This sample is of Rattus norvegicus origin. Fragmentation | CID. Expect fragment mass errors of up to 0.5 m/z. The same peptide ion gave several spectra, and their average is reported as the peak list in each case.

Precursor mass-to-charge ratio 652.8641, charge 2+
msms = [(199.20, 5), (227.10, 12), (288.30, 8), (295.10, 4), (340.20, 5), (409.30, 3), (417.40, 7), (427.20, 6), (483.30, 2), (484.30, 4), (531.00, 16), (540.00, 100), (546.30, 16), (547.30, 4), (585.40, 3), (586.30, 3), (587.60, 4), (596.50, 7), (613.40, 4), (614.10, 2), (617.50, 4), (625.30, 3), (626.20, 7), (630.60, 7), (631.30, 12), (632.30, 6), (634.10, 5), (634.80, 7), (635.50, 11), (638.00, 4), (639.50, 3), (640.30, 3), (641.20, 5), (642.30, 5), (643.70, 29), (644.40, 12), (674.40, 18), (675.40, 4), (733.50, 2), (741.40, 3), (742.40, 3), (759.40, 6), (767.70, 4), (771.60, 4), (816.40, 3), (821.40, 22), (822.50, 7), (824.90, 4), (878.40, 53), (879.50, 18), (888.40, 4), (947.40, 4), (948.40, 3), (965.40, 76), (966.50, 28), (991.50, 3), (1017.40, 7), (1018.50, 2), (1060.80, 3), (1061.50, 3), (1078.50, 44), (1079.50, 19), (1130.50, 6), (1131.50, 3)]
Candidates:
- LLLSGFQEELR | 99%
Monoisotopic mass: 1303.7136 Da | Intensity explained: 81% | Cleavages seen: 9 of 10 | Protein: Multidrug and toxin extrusion protein 1 (Slc47a1, Q5I0E9) | Protein positions: 25-35 | Taxon: Rattus norvegicus | Residues the ladder does not order: none
Labelled peaks:
m/z 199.20: a2
m/z 227.10: b2
m/z 288.30: y2
m/z 340.20: b3
m/z 409.30: b4-18
m/z 427.20: b4
m/z 483.30: y8(2+)
m/z 484.30: b5
m/z 531.00: y9-18(2+)
m/z 540.00: y9(2+)
m/z 546.30: y4
m/z 547.30: y4 isotope
m/z 613.40: b6-18
m/z 631.30: b6
m/z 632.30: b6 isotope
m/z 643.70: prec-18(2+)
m/z 674.40: y5
m/z 675.40: y5 isotope
m/z 741.40: b7-18
m/z 759.40: b7
m/z 821.40: y6
m/z 822.50: y6 isotope
m/z 878.40: y7
m/z 879.50: y7 isotope
m/z 888.40: b8
m/z 947.40: y8-18
m/z 965.40: y8
m/z 966.50: y8 isotope
m/z 1017.40: b9
m/z 1018.50: b9 isotope
m/z 1061.50: y9-17
m/z 1078.50: y9
m/z 1079.50: y9 isotope
m/z 1130.50: b10
m/z 1131.50: b10 isotope